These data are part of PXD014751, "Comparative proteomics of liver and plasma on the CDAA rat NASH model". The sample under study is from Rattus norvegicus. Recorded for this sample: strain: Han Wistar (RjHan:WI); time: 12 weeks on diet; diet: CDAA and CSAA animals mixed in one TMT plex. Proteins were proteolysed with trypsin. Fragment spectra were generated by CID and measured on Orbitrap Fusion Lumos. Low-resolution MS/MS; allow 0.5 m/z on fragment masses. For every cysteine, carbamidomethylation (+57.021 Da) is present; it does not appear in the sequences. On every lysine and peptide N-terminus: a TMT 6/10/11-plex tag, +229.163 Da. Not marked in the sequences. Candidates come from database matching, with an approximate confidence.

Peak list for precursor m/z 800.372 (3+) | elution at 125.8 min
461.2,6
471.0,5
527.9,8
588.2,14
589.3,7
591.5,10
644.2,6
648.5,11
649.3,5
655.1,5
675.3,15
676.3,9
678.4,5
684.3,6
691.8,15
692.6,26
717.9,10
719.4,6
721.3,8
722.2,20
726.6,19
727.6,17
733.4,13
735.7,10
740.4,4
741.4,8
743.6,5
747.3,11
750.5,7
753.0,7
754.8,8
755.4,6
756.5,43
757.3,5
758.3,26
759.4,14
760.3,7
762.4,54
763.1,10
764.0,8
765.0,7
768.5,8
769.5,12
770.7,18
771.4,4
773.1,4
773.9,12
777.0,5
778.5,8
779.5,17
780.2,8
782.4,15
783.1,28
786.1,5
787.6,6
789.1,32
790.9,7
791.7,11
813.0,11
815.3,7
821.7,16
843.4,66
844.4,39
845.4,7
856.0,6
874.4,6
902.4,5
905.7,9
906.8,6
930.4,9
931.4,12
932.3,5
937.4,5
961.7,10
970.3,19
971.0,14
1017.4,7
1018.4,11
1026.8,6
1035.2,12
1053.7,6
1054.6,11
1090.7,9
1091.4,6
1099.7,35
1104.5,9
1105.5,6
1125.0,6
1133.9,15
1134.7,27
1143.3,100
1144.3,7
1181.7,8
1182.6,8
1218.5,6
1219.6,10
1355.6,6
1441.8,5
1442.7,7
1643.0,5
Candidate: ETQSPAPLQNSSGDPAEEESP
Confidence: 90%
Modifications: only the fixed ones | Theoretical neutral mass: 2398.0975 Da | Bond coverage: 11 of 20 | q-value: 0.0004 | Species: Rattus norvegicus | Observed mass: 2398.094 Da | Peptide ends: one end was not made by the enzyme
Labelled peaks:
461.2  y4
758.3  y7 +PAE
930.4  y9 +GD
1017.4  y10 +S
1104.5  y11 +S
1218.5  y12 +N
588.2  b3 +ETQ
675.3  b4 +S
843.4  b6 +PA
1053.7  b8 +PL
1181.7  b9 +Q
591.5  b9(2+)
648.5  b10(2+) +N
691.8  b11(2+) +S
735.7  b12(2+) +S
821.7  b14(2+) +GD
905.7  b16(2+) +PA
970.3  b17(2+) +E
589.3  b3+i
759.4  y7+i
844.4  b6+i
1105.5  y11+i